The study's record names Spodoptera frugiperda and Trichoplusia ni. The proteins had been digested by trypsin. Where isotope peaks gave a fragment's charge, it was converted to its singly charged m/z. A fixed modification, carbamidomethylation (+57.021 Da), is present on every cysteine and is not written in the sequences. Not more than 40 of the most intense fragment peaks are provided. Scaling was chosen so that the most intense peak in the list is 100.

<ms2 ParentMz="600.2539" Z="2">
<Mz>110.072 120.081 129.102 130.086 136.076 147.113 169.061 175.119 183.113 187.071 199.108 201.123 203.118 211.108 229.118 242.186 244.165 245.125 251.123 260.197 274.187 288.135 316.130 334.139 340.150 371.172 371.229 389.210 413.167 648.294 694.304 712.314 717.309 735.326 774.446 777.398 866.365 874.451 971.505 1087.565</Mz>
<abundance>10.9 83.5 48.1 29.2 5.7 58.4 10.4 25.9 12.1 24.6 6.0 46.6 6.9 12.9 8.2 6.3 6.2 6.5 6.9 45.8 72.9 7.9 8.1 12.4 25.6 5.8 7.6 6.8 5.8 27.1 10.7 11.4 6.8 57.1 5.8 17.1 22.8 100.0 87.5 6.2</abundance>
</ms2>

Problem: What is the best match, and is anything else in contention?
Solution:
* EGFMSGSDDVR: confident

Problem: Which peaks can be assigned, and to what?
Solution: {"120.081": "imm(F)", "169.061": "b2-H2O", "175.119": "y1", "187.071": "b2", "274.187": "y2", "316.130": "b3-H2O", "334.139": "b3", "389.210": "y3", "648.294": "y6", "717.309": "y7-H2O", "735.326": "y7", "866.365": "y8"}

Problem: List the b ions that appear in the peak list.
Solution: b2 and b3.